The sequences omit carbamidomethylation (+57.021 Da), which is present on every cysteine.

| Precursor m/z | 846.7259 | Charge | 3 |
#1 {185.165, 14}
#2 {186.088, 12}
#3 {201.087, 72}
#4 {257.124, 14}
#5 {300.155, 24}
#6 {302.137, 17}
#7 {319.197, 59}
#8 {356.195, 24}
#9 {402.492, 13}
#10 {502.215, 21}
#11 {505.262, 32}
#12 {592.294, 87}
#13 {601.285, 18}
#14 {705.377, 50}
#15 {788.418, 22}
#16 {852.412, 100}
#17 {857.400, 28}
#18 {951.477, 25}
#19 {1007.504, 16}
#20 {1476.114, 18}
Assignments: 319.197 [y3+], 505.262 [y5+], 592.294 [y6+], 705.377 [y7+], 852.412 [y8+], 951.477 [y9+], 201.087 [b2+], 300.155 [b3+], 502.215 [b5+], 601.285 [b6+], 857.400 [b9+], 788.418 [y8-CH4SO+], 186.088 [int(AN)], 257.124 [int(ANA)], 302.137 [int(VSD)], 356.195 [int(VANA)]
Shortlist:
1. AEVSDVANAVLDGADCVM(+15.99)LSGETAK - 90%
Modified residues: oxidation on M18
Elemental formula: C103H172N28O42S2
Calculated mass: 2537.1625 Da
Precursor error: -2.6 ppm
Share of listed intensity explained: 91%
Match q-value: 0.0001
Protein match: Pyruvate kinase (TRIADDRAFT_35480, B3RNS0)
Measured neutral mass: 2537.156 Da
Order not fixed by the main ion series: A1-E2, S4-D5, A7-A9, V10-C16, G21-E22, T23-K25

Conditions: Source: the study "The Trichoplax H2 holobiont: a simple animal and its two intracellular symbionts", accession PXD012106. Source organism: Trichoplax sp. H2. Recorded for this sample: material: whole animals. Digest: trypsin. Instrument used: Q Exactive. Fragmentation used: HCD.